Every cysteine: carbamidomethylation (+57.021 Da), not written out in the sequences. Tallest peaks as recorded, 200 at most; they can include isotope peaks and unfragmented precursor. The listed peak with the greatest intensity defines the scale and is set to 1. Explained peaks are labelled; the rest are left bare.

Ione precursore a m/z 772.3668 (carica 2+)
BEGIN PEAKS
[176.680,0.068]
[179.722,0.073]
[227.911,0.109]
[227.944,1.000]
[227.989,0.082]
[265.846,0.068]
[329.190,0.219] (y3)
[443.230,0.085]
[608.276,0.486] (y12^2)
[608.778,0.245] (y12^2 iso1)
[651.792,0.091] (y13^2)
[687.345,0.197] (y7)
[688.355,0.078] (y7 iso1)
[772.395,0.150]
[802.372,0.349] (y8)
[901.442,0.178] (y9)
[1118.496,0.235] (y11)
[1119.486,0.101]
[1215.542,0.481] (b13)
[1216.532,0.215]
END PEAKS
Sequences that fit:
  AGLSPGCVDTGAEPGR (90%)
Mods: only the fixed ones | Calculated mass: 1542.7097 Da | Bond coverage: 7 of 15 | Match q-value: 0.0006 | Protein's organism: Heterocephalus glaber | Observed mass: 1542.719 Da | Order not shown by the fragments: A1-L3, G6-C7, T10-E13, P14-R16

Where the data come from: Species listed for the study: Mus musculus and Heterocephalus glaber. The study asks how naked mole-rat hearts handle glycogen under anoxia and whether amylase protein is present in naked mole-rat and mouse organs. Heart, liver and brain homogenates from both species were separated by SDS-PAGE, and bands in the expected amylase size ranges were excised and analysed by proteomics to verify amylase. Recorded for this sample: extract: in-gel tryptic digest. The proteins had been digested by trypsin. Peptides were fragmented with HCD and the spectra were recorded on Orbitrap Exploris 480.